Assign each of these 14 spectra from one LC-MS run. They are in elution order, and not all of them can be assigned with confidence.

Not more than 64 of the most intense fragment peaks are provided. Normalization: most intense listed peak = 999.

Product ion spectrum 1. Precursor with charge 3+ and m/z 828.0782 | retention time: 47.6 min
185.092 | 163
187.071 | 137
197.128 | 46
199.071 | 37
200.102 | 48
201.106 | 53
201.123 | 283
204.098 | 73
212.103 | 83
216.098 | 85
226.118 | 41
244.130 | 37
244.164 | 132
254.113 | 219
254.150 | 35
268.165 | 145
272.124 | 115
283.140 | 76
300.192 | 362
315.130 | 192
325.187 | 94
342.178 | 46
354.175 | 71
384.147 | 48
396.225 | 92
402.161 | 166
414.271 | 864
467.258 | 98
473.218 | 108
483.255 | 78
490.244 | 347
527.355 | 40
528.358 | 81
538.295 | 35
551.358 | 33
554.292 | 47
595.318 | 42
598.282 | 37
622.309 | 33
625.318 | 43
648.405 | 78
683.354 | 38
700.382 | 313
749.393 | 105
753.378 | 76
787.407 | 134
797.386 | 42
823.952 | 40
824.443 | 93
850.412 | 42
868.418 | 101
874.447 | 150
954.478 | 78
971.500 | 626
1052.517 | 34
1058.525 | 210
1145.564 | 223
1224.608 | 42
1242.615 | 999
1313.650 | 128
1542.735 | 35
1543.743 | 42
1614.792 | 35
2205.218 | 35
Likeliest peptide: DAQSPVGAAAAGATAPSSPSSPLPMSR picked at isotope +1
Confidence: confident, 99%
Close rivals: none found
PTMs: none | Chemical formula: C103H169N31O38S | Protein match: PDZ domain-containing protein (LMXM_04_0710, E9AK54) | Taxon: Leishmania mexicana
Annotation:
ion	m/z
int. SP	185.092
b2	187.071
int. PV	197.128
int. AQ	200.102
int. QS	216.098
int. ATA-H2O	226.118
int. ATA	244.130
int. PSS-H2O	254.113
int. PVG	254.150
int. PSS	272.124
b3	315.130
int. PVGA	325.187
y6-NH3++	342.178
b4-H2O	384.147
int. PVGAA	396.225
b4	402.161
int. PVGAAA	467.258
y4-NH3	473.218
y4	490.244
b6	598.282
y6-NH3	683.354
y6	700.382
y7	787.407
b9	797.386
b10-H2O	850.412
b10	868.418
y8	874.447
y9-NH3	954.478
y9	971.500
y10	1058.525
y11	1145.564
y12-H2O	1224.608
y12	1242.615
y13	1313.650

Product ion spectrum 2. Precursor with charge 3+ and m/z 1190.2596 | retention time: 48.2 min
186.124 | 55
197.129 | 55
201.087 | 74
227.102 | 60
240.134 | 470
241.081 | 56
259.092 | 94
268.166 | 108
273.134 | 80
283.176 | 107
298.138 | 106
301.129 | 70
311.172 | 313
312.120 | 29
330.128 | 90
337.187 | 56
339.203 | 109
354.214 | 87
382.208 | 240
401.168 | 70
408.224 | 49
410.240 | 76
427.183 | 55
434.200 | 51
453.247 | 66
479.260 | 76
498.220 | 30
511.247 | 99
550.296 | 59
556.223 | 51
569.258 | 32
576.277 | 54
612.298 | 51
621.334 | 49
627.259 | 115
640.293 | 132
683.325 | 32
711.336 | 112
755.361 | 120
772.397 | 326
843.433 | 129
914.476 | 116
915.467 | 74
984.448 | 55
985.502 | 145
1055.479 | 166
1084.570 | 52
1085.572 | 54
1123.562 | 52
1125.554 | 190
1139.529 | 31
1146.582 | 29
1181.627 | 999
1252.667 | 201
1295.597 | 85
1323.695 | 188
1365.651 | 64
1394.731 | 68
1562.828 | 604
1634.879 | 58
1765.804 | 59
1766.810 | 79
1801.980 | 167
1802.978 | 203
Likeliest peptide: NWKPEAEEAPAAAAEEAPAAPAAAAPVAAAPVAASGDR picked at isotope +2
Confidence: fairly confident, 90%
Close rivals: none found
PTMs: none | Chemical formula: C155H240N44O53 | Protein match: Dihydrolipoamide acetyltransferase component of pyruvate dehydrogenase complex (LMXM_36_2660, E9AT43) | Taxon: Leishmania mexicana
Annotation:
ion	m/z
int. PV	197.129
int. EA	201.087
int. PE	227.102
int. APA	240.134
int. EE-H2O	241.081
int. EE	259.092
int. APV	268.166
a2	273.134
int. PEA	298.138
b2	301.129
int. APAA	311.172
int. EAE-H2O	312.120
int. EAE	330.128
int. PAAP	337.187
int. AAPV	339.203
int. PAAAA	382.208
int. AEEA	401.168
int. PAAPA	408.224
int. PVAAA	410.240
int. PEAE	427.183
y4	434.200
int. PAAPAA	479.260
int. PEAEE	556.223
y6	576.277
b11++	612.298
int. PEAEEA	627.259
b13++	683.325
y8-NH3	755.361
y8	772.397
y9	843.433
y10	914.476
b8	984.448
y11	985.502
b9	1055.479
y12	1084.570
y12 M+1	1085.572
y13	1181.627
y14	1252.667
y15	1323.695
b13	1365.651
y16	1394.731
y18	1562.828
b17	1765.804
b17 M+1	1766.810
y21	1801.980
y21 M+1	1802.978

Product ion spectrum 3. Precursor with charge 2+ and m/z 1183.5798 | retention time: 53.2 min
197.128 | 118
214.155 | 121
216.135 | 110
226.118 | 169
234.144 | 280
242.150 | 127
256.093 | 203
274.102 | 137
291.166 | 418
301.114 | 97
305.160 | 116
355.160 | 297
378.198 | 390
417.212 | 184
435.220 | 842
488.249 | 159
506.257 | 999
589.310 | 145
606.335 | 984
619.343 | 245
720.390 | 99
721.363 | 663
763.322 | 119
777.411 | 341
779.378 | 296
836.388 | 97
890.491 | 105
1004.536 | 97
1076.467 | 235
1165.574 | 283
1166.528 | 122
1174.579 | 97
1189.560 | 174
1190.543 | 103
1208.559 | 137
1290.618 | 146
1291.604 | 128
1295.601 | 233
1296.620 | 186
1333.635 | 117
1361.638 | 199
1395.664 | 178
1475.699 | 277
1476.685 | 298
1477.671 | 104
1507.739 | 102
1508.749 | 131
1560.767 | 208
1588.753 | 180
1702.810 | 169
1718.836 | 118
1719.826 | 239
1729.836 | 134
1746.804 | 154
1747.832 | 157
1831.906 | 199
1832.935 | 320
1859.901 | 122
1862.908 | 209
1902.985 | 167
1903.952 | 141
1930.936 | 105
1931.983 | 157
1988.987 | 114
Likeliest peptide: DTGVGMTREELTANLGTIAGSGSK picked at isotope +1
Confidence: fairly confident, 90%
Close rivals: none found
PTMs: none | Chemical formula: C96H165N29O38S | Protein match: Heat shock protein (LMXM_32_2390, E9B478) | Taxon: Leishmania mexicana
Annotation:
ion	m/z
y2-H2O	216.135
y2	234.144
int. IAG	242.150
b3-H2O	256.093
b3	274.102
y3	291.166
b4-H2O	355.160
y4	378.198
y5-H2O	417.212
y5	435.220
y6-H2O	488.249
y6	506.257
y7	619.343
y8	720.390
y9	777.411
y10	890.491
y11	1004.536
b10	1076.467
precursor-NH3++	1174.579
b11	1189.560
b12	1290.618
a13	1333.635
b13	1361.638
b14	1475.699
a15	1560.767
b15	1588.753
b18	1859.901
b19	1930.936

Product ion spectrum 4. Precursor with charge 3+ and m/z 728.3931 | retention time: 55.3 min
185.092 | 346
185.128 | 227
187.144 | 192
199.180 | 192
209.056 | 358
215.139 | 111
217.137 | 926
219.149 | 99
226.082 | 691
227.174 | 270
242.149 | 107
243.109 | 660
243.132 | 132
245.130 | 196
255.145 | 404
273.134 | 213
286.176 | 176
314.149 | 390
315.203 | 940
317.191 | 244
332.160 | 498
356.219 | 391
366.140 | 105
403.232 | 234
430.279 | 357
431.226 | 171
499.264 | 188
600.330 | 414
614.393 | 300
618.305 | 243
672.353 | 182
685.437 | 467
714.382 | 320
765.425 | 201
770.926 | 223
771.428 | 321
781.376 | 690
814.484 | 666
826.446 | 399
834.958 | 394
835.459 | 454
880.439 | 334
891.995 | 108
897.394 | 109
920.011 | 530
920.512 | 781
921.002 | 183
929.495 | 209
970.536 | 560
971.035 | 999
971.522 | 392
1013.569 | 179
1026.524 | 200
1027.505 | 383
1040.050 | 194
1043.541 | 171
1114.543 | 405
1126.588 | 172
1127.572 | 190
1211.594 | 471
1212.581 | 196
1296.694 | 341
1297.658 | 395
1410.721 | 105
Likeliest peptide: NQTGIQLIDRNDEAALLAAR picked at isotope +1
Confidence: confident, 99%
Close rivals: none found
PTMs: none | Chemical formula: C91H156N30O32 | Protein match: Uncharacterized protein (LMXM_33_2480, E9B537) | Taxon: Leishmania mexicana
Annotation:
ion	m/z
b2-NH3	226.082
b2	243.109
y3	317.191
y4	430.279
int. IDRN	499.264
y11++	600.330
y6	614.393
y7	685.437
y13++	714.382
y14++	770.926
y14++ M+1	771.428
y8	814.484
y15-NH3++	826.446
y15++	834.958
y15++ M+1	835.459
y17++	920.011
y17++ M+1	920.512
y9	929.495
y18++	970.536
y18++ M+1	971.035
y10-NH3	1026.524
y10	1043.541
y12-NH3	1297.658
y13-NH3	1410.721

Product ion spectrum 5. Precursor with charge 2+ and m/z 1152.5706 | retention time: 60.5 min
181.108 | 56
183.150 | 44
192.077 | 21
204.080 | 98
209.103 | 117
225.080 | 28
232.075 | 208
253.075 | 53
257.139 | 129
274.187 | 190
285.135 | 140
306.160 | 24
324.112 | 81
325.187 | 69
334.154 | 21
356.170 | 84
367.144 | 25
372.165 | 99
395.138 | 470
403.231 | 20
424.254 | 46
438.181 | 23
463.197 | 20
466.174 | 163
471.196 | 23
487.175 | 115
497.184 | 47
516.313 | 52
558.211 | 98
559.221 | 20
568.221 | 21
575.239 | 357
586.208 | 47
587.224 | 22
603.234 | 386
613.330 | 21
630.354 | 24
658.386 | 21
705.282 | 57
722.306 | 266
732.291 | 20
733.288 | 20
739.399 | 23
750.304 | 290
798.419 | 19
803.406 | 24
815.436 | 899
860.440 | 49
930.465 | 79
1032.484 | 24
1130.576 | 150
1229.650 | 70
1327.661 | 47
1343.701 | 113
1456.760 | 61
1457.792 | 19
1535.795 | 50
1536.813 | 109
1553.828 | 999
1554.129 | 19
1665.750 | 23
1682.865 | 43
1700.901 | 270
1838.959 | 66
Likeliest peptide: C(cam)AYAHFPINVSLDGQNIEVR picked at isotope +1
Confidence: confident, 99%
Close rivals: none found
PTMs: carbamidomethylation on C1 | Chemical formula: C101H155N29O31S | Protein match: Putative 60S ribosomal protein L9 (LMXM_21_1050, E9AV89) | Taxon: Leishmania mexicana
Annotation:
ion	m/z
int. AH-CO	181.108
a2	204.080
int. AH	209.103
b2	232.075
int. HF-CO	257.139
y2	274.187
int. HF	285.135
int. PIN	325.187
int. AHF	356.170
a3	367.144
int. YAH	372.165
b3	395.138
y3	403.231
int. PINV	424.254
a4	438.181
b4	466.174
y4	516.313
a5	575.239
b5	603.234
y5-NH3	613.330
y5	630.354
a6	722.306
b6-H2O	732.291
b6-H2O M+1	733.288
b6	750.304
y7-NH3	798.419
y7	815.436
y8	930.465
y10	1130.576
y11	1229.650
y12	1343.701
y13	1456.760
y14-NH3	1536.813
y14	1553.828
y15	1700.901

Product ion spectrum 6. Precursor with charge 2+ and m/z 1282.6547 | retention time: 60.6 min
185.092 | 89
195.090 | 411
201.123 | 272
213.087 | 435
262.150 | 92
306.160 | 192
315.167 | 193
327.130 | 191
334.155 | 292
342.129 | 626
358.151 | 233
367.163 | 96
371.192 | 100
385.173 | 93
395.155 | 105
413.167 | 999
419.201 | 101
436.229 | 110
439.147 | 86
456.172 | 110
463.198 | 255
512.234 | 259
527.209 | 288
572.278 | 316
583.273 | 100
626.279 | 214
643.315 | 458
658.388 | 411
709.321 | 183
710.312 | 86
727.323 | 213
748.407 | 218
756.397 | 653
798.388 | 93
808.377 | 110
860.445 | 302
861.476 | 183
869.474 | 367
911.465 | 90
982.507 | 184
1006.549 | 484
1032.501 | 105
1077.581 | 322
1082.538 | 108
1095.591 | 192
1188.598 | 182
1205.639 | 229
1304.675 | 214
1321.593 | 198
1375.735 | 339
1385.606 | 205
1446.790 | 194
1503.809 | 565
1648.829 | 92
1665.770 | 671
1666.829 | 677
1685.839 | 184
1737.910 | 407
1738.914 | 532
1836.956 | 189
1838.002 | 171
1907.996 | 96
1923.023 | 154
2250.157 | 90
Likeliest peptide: SINPDEAVAYGAAVQAHILAGGHSSK picked at isotope +1
Confidence: confident, 99%
Close rivals: none found
PTMs: none | Chemical formula: C111H175N33O37 | Protein match: Heat shock 70 kDa protein (LMXM_26_1240, E9AYA3) | Taxon: Leishmania mexicana
Annotation:
ion	m/z
b2	201.123
b3	315.167
int. NPD	327.130
int. PDE	342.129
int. EAVA	371.192
int. PDEA	413.167
int. VQAH	436.229
int. NPDE	456.172
int. PDEAV	512.234
y6	572.278
int. PDEAVA	583.273
y7-NH3	626.279
y7	643.315
b7-H2O	709.321
b7-NH3	710.312
b7	727.323
y8	756.397
b8-H2O	808.377
y18-H2O++	860.445
y9	869.474
y10	1006.549
y11	1077.581
y12-NH3	1188.598
y12	1205.639
y14	1375.735
y15	1446.790
y16	1503.809
y17-H2O	1648.829
y18	1737.910
y18 M+1	1738.914
y19	1836.956
y20	1907.996

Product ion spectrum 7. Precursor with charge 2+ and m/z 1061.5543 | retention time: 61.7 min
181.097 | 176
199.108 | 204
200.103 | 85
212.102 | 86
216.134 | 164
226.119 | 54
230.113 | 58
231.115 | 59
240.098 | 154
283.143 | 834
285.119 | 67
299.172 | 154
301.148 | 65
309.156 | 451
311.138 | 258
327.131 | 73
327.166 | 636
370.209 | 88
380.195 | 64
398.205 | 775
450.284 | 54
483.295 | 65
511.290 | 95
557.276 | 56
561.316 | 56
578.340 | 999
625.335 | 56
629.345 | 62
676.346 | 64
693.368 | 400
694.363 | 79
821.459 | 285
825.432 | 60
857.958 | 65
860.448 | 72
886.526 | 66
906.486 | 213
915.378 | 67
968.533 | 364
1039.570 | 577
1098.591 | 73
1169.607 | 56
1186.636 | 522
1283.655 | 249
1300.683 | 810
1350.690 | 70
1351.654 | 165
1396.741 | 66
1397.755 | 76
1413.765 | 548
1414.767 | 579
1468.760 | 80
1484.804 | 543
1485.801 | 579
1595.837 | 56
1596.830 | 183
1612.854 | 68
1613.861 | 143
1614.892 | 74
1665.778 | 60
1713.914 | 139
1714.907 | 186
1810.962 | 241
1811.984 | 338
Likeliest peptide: YFPTQALNFAFKDQFKR picked at isotope +1
Confidence: confident, 99%
Close rivals: none found
PTMs: none | Chemical formula: C102H145N25O25
Annotation:
ion	m/z
int. PT-H2O	181.097
int. PT	199.108
int. QA	200.103
int. TQ-H2O	212.102
int. TQ	230.113
a2	283.143
int. ALN	299.172
int. TQA	301.148
int. PTQ-H2O	309.156
b2	311.138
int. PTQ	327.166
a3	380.195
int. PTQA	398.205
y3	450.284
int. PTQAL	511.290
y4-NH3	561.316
y4	578.340
int. PTQALN	625.335
y5-NH3	676.346
y5	693.368
y6	821.459
y7	968.533
y8	1039.570
y9-NH3	1169.607
y9	1186.636
y10-NH3	1283.655
y10	1300.683
y11-NH3	1396.741
y11-NH3 M+1	1397.755
y11	1413.765
y11 M+1	1414.767
y12	1484.804
y12 M+1	1485.801
y13-NH3	1595.837
y13-NH3 M+1	1596.830
y13	1612.854
y13 M+1	1613.861
y14	1713.914
y14 M+1	1714.907
y15	1810.962

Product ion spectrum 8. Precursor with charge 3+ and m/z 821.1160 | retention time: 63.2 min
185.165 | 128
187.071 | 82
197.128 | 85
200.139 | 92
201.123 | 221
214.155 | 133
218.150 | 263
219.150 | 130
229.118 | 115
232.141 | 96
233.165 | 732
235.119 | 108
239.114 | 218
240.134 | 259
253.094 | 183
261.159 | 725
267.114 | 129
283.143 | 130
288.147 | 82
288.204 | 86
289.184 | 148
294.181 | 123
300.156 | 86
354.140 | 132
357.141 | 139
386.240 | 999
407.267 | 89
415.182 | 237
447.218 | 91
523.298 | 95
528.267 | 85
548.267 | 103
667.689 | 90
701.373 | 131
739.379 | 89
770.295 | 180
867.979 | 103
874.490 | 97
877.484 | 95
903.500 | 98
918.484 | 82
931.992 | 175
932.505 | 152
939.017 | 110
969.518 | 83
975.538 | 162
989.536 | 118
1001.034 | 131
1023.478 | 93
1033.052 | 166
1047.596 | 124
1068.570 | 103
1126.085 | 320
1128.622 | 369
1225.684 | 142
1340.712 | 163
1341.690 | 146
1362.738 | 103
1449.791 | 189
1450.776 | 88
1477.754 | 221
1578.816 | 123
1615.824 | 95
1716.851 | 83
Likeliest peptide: LFVTHDAATILRELEVEHPAAK picked at isotope +1
Confidence: fairly confident, 90%
Close rivals: none found
PTMs: none | Chemical formula: C111H178N30O33 | Protein match: CCT-theta (LMXM_36_6910, E9AUC7) | Taxon: Leishmania mexicana
Annotation:
ion	m/z
y2-H2O	200.139
y2-NH3	201.123
y2	218.150
a2	233.165
int. PAA	240.134
b2	261.159
y3	289.184
int. THD	354.140
y4	386.240
y5	523.298
y16++	874.490
b17++	969.518
b13-H2O	1449.791
b13-NH3	1450.776

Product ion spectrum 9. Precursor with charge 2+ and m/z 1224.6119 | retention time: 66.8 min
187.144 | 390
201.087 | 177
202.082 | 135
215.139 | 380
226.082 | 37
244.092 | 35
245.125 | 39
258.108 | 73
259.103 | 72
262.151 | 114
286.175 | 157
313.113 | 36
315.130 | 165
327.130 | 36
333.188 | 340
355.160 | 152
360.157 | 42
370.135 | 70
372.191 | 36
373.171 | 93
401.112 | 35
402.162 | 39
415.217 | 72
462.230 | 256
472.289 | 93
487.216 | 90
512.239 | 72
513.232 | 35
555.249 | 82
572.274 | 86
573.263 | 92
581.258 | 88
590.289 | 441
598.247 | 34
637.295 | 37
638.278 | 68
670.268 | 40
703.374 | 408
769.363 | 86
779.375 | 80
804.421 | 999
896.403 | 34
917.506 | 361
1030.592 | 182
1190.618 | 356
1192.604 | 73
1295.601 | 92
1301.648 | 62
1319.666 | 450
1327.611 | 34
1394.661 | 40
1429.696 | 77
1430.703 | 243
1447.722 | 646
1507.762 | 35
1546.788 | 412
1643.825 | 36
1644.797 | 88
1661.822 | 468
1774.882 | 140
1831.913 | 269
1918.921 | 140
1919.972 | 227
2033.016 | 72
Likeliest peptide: TLAENSGLDVQEC(cam)LITLQEASR picked at isotope +1
Confidence: confident, 98%
Close rivals: none found
PTMs: carbamidomethylation on C13 | Chemical formula: C101H171N29O39S | Protein match: Chaperonin TCP20 (LMXM_13_1660, E9APJ0) | Taxon: Leishmania mexicana
Annotation:
ion	m/z
a2	187.144
int. AE	201.087
int. NS	202.082
b2	215.139
int. EN-H2O	226.082
int. EN	244.092
y2-NH3	245.125
int. QE	258.108
int. NSG	259.103
y2	262.151
b3	286.175
int. AEN	315.130
y3	333.188
int. SGLD	373.171
int. AENS	402.162
b4	415.217
y4	462.230
b5-NH3	512.239
y5-H2O	572.274
y5-NH3	573.263
y5	590.289
y6	703.374
y7	804.421
y8	917.506
y9	1030.592
y10	1190.618
y11-H2O	1301.648
y11	1319.666
y12-NH3	1430.703
y12	1447.722
y13	1546.788
y14-NH3	1644.797
y14	1661.822
y16	1831.913

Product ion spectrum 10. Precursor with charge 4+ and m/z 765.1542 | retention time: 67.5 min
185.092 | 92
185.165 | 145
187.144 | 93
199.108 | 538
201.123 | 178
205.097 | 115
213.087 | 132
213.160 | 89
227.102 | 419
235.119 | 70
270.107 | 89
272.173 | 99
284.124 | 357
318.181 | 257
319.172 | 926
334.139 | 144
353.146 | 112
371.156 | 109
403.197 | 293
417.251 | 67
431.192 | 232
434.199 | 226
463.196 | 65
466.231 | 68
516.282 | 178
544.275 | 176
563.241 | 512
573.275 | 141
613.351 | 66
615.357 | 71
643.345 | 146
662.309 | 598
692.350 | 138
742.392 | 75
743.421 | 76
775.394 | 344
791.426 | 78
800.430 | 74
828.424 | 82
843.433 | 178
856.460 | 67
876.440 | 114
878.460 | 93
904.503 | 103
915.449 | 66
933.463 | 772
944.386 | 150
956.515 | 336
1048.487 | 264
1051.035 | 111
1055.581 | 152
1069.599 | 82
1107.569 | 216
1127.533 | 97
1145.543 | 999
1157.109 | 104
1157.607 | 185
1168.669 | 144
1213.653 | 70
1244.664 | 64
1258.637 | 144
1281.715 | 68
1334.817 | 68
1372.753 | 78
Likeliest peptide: LSPEGFLVLTEDRNVKLPDGTLVEDGSR picked at isotope +1
Confidence: confident, 99%
Close rivals: none found
PTMs: none | Chemical formula: C133H218N36O46 | Protein match: NAD-specific glutamate dehydrogenase (LMXM_15_1010, E9AQA0) | Taxon: Leishmania mexicana
Annotation:
ion	m/z
int. SP	185.092
int. LV-CO	185.165
int. PE-CO	199.108
b2	201.123
int. GF	205.097
int. PD	213.087
int. LV	213.160
int. PE	227.102
int. PDG	270.107
int. PEG	284.124
int. GFL	318.181
y3	319.172
int. EGF	334.139
int. SPEG	371.156
int. GFLV	417.251
int. PEGF	431.192
y4	434.199
b5-H2O	466.231
int. PEGFL	544.275
y5	563.241
y11++	573.275
int. PEGFLV	643.345
y6	662.309
y7	775.394
y8	876.440
y9-H2O	915.449
y9	933.463
y10	1048.487
y19++	1051.035
y20++	1107.569
y11-H2O	1127.533
y11	1145.543
y21++	1157.109
y21++ M+1	1157.607
y22++	1213.653
y12	1258.637

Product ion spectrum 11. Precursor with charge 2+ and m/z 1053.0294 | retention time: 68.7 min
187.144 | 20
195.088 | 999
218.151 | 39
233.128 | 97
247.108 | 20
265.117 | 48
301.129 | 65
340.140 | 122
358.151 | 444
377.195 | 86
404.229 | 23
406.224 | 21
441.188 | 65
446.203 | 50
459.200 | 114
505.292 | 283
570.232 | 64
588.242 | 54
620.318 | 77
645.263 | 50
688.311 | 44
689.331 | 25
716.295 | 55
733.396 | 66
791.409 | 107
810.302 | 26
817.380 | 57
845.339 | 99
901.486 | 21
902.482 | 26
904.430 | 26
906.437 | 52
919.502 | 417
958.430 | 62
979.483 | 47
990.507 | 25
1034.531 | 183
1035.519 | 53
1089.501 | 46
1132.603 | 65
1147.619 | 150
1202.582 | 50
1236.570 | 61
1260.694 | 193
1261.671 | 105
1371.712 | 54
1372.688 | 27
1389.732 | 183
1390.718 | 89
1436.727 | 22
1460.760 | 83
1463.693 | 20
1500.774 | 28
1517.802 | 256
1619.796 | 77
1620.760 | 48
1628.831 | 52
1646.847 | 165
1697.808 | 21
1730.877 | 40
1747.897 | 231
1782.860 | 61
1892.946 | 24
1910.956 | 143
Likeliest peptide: GHYTEGAELIDSVLDVCRK
Confidence: fairly confident, 90%
Close rivals: none found
PTMs: none | Chemical formula: C90H145N25O31S
Annotation:
ion	m/z
b2	195.088
int. YT-H2O	247.108
int. YT	265.117
int. HY	301.129
b3-H2O	340.140
b3	358.151
y3	406.224
b4-H2O	441.188
b4	459.200
y4	505.292
b5-H2O	570.232
b5	588.242
y5	620.318
b6	645.263
b7	716.295
y6	733.396
b8	845.339
y8-H2O	901.486
y8-NH3	902.482
y8	919.502
b9	958.430
y9	1034.531
y10	1147.619
y11	1260.694
y12	1389.732
y13	1460.760
y14-NH3	1500.774
y14	1517.802
y15-H2O	1628.831
y15	1646.847
y16-NH3	1730.877
y16	1747.897
y17-H2O	1892.946
y17	1910.956

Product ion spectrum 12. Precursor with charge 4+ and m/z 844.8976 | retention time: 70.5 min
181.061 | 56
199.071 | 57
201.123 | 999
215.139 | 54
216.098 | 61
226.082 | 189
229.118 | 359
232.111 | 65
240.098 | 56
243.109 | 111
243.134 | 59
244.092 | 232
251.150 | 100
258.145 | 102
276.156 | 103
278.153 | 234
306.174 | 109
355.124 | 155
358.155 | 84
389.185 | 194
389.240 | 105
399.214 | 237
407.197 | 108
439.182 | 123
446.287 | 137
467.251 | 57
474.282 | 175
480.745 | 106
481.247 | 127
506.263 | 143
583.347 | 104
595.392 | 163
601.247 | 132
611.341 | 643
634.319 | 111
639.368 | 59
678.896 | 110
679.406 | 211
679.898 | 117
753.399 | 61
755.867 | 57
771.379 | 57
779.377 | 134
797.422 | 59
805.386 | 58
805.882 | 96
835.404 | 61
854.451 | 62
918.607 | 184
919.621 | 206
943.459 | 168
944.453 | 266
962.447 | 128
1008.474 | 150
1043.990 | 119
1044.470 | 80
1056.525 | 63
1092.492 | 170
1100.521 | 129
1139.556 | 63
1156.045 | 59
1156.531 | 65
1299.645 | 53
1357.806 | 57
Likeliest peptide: DLENEQFGLQNAESELEELEREHQVEMK picked at isotope +3
Confidence: fairly confident, 85%
Close rivals: none found
PTMs: none | Chemical formula: C141H221N39O55S | Protein match: T-lymphocyte triggering factor (LMXM_36_1910, E9ASW4) | Taxon: Leishmania mexicana
Annotation:
ion	m/z
a2	201.123
b2	229.118
y2	278.153
b3	358.155
y3-H2O	389.185
y3	407.197
y4	506.263
b5	601.247
y5	634.319
y6	771.379
y13++	835.404
y15++	943.459
y8	1056.525
y18++	1100.521
y19-NH3++	1156.045
b10-H2O	1156.531

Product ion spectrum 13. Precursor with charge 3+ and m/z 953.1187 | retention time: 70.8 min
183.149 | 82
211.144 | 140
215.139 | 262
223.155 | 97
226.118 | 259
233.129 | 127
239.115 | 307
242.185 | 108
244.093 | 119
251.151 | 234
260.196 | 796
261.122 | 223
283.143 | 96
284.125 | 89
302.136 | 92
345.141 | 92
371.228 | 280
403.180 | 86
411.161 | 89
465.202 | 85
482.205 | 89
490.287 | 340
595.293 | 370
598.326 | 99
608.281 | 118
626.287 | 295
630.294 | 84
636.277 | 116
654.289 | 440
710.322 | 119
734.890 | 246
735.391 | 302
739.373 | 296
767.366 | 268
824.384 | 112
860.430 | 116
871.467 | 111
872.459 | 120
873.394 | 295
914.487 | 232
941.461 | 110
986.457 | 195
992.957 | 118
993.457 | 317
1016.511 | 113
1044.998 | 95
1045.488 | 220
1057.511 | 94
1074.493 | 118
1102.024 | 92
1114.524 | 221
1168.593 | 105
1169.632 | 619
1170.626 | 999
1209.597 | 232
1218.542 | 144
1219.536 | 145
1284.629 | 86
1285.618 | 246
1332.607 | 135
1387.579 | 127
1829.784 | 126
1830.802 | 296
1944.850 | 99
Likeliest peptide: ATAGDTHLGGEDFDNRLVDYFATELK picked at isotope +2
Confidence: tentative, 50%
Close rivals: ATAGDTHLGGEDFDN(deam)RLVDYFATELK picked at isotope +1 (tentative, 40%)
Deamidation and a 13C precursor both add about 1 Da.
Protein match: Heat shock 70 kDa protein (LMXM_26_1240, E9AYA3) | Taxon: Leishmania mexicana
Annotation for the leading candidate:
ion	m/z
b3-H2O	226.118
y2-H2O	242.185
int. AGD	244.093
y2	260.196
b4-H2O	283.143
int. ATE-H2O	284.125
int. ATE	302.136
int. TAGD	345.141
y3-H2O	371.228
int. GDTH	411.161
y4	490.287
a7	626.287
b7-H2O	636.277
b7	654.289
y12++	734.890
y12++ M+1	735.391
a8	739.373
b8	767.366
b9	824.384
y7	871.467
b19++	992.957
b19++ M+1	993.457
y18++	1044.998
b20++	1074.493
b14	1387.579

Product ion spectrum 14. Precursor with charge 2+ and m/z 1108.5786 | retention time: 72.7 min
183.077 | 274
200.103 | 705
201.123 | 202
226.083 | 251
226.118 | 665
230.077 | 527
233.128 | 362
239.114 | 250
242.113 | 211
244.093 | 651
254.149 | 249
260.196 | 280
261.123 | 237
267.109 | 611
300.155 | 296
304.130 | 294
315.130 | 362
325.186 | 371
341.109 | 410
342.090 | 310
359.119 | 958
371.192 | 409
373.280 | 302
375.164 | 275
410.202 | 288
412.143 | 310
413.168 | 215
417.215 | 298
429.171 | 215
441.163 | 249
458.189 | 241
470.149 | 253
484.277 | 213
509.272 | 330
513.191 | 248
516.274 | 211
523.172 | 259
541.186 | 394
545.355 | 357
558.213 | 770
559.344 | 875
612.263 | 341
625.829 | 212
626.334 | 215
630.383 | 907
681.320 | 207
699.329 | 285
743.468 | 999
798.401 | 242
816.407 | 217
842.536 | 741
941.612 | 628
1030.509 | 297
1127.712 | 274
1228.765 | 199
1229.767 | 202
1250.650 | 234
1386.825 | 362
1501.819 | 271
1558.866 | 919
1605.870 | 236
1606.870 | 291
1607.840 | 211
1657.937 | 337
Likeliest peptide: AQDNEVGDGTTSVVVLAGELLK picked at isotope +1
Confidence: confident, 99%
Close rivals: none found
PTMs: none | Chemical formula: C94H159N25O36 | Protein match: T-complex protein 1 subunit eta (LMXM_34_3860, E9B6R4) | Taxon: Leishmania mexicana
Annotation:
ion	m/z
b2-NH3	183.077
b2	200.103
int. DN	230.077
int. QD	244.093
y2	260.196
int. GEL	300.155
b3	315.130
int. DNE-H2O	341.109
int. DNE	359.119
int. LAGE	371.192
y3	373.280
b4-NH3	412.143
b4	429.171
int. DNEV	458.189
b5-NH3	541.186
b5	558.213
y5	559.344
y6	630.383
y7	743.468
y8	842.536
y9	941.612
y11	1127.712
y12	1228.765
y12 M+1	1229.767
y14	1386.825
y16	1558.866
y17	1657.937

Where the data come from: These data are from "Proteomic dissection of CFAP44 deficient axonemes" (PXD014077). This sample is of Leishmania mexicana MHOM/GT/2001/U1103 origin. Experimental condition: strain: MHOM/GT/2001/U1103 Cas9 T7; material: flagellar skeletons (axonemes) of promastigotes; genotype: parental (Cas9 T7); extract: detergent- and salt-insoluble flagellar skeleton fraction. Digestion was done with trypsin. Which instrument and fragmentation? Q Exactive and HCD.